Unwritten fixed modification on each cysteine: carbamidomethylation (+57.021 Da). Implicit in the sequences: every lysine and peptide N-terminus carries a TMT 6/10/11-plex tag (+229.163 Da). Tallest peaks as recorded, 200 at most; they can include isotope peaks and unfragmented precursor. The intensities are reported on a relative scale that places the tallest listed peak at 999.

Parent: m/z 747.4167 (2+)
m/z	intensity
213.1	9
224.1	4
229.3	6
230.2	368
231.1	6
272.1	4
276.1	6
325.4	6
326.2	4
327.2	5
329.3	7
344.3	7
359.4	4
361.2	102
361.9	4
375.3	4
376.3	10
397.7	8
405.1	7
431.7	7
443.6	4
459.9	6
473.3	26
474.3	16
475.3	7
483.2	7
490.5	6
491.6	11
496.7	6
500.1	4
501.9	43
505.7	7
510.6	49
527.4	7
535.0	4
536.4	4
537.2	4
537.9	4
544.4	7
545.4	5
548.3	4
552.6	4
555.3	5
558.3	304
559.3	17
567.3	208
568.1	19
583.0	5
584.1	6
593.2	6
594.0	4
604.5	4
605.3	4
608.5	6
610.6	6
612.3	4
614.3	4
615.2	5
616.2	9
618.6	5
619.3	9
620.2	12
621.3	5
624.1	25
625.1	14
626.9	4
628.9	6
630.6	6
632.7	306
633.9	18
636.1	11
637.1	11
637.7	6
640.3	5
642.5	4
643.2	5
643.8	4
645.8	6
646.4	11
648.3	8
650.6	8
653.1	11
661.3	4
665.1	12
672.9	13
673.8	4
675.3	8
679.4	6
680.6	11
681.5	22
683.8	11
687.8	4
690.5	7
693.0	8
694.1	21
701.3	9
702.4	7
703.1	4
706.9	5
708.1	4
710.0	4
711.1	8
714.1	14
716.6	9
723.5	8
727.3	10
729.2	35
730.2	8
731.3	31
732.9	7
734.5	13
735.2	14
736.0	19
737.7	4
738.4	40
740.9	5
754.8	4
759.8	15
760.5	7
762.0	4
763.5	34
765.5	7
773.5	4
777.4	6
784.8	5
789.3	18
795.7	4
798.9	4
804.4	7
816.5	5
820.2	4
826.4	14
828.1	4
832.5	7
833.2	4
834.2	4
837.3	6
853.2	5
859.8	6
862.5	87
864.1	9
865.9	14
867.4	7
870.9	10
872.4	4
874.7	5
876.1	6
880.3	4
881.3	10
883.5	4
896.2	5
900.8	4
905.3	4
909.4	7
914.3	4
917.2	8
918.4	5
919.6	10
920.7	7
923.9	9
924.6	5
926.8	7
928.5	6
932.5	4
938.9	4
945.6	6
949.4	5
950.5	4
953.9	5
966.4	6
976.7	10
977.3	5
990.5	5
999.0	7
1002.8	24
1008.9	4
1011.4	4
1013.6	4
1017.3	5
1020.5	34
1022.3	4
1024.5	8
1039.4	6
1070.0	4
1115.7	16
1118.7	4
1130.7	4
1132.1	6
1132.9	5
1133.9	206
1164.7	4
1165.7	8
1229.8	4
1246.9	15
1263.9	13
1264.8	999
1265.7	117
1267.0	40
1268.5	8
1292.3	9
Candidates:
* VYTGLVGTLMPN (confidence 99%)
Precursor mass error: +1.7 ppm | Protein: RING-type domain-containing protein (PAPYR_6404, A0ABQ8UFE7) | Organism: Paratrimastix pyriformis | Peptide ends: one end was not made by the enzyme
Fragment assignments: 230.2 -> y2, 361.2 -> y3, 558.3 -> y5-NH3, 559.3 -> y5-NH3 isotope, 632.7 -> y6, 633.9 -> y6 isotope, 731.3 -> y7, 738.4 -> p-H2O++, 763.5 -> b5, 862.5 -> b6, 1020.5 -> b8, 1133.9 -> b9, 1264.8 -> b10, 1265.7 -> b10 isotope

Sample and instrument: In terms of species, the sample is from Paratrimastix pyriformis. The sample: material: cells; tmt channels: differential centrifugation subcellular fractions (LOPIT). Enzyme: trypsin. Acquisition: CID on Orbitrap Fusion. Fragments were measured at unit resolution, so match them within 0.5 m/z.